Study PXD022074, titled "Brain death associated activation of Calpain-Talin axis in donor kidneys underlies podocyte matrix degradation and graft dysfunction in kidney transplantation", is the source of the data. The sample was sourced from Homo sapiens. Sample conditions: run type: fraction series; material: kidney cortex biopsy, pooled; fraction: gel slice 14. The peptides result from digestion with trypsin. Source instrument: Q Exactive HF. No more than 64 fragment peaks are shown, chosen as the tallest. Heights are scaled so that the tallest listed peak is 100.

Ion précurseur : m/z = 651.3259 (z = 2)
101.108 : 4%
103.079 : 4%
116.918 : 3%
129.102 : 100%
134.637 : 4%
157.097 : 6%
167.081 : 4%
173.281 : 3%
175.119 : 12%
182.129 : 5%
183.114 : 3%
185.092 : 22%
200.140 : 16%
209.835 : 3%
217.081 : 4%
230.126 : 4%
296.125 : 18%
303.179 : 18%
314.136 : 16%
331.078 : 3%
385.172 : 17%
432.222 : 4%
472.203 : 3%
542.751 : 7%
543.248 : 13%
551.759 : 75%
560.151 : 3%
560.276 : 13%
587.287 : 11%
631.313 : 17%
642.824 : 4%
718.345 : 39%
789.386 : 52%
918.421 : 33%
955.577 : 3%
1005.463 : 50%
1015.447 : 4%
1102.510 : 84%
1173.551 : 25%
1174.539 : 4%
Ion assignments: 1102.510 (y10) | 551.759 (y10^2) | 789.386 (y7) | 1005.463 (y9) | 718.345 (y6) | 918.421 (y8) | 1173.551 (y11) | 185.092 (int PS) | 303.179 (y2) | 296.125 (int PSE-H2O) | 385.172 (int APSE) | 631.313 (y5) | 314.136 (int PSE) | 200.140 (b2) | 560.276 (y4) | 543.248 (y4-NH3) | 175.119 (y1) | 587.287 (y11^2) | 542.751 (y10-H2O^2) | 157.097 (int PS-CO) | 182.129 (b2-H2O) | 642.824 (prec-NH3^2) | 101.108 (a1) | 432.222 (y3) | 167.081 (int PS-H2O) | 217.081 (int SE) | 183.114 (b2-NH3) | 472.203 (int PSEAS)
Peptide: KAPSEASAQEQR
Est. probability: 0.99
Elemental formula: C52H88N18O21; Backbone bonds with an ion: 11 of 11; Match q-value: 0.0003; Protein's organism: Homo sapiens